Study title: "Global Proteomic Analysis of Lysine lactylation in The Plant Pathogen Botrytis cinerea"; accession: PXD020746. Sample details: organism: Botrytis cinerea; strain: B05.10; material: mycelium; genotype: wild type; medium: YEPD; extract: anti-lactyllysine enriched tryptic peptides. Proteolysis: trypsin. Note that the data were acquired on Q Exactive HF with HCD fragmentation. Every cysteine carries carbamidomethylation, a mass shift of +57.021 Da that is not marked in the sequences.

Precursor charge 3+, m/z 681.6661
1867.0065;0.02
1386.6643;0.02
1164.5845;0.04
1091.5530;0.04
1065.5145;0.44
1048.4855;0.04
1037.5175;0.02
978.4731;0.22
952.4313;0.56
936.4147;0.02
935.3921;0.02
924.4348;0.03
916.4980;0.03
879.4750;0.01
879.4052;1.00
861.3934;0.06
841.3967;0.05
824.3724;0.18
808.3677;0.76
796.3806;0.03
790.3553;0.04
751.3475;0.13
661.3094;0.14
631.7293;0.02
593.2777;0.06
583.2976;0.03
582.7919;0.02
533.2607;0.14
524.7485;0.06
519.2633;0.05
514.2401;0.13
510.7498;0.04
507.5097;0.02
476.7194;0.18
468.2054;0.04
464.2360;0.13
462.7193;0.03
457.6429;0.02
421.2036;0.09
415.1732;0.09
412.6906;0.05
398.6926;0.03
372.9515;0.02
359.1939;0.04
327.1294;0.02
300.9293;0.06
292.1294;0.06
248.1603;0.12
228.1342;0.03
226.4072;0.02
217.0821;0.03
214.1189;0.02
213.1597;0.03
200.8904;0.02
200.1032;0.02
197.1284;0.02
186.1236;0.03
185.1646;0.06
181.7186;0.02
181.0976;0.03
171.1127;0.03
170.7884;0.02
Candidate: NYHVFYQLVAGASESETK (secure)
Formula: C92H135N23O30; Mass error: +1.0 ppm; Matched intensity: 87%; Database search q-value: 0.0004; Precursor neutral mass: 2041.976 Da; Order not fixed by the main ion series: N1-H3, A12-S13, S15-E16, T17-K18
Peak identities: y9+ (879.4052), y8+ (808.3677), b7+ (952.4313), b8+ (1065.5145), y10+ (978.4731), b7++ (476.7194), b6+ (824.3724), b8++ (533.2607), b5+ (661.3094), y7+ (751.3475), b4+ (514.2401), y4+ (464.2360), y2+ (248.1603), b3+ (415.1732), y9-H2O+ (861.3934), b8-NH3++ (524.7485), y5+ (593.2777), internal YQ (292.1294), internal LV-CO (185.1646), b6++ (412.6906), y11+ (1091.5530), b8-NH3+ (1048.4855), y8-H2O+ (790.3553), b7-NH3++ (468.2054), b9+ (1164.5845), y3-H2O+ (359.1939), internal VA (171.1127), a7+ (924.4348), internal SE (217.0821), a6+ (796.3806), internal VAG (228.1342), internal LV (213.1597), a8+ (1037.5175), internal AGA (200.1032), b9++ (582.7919)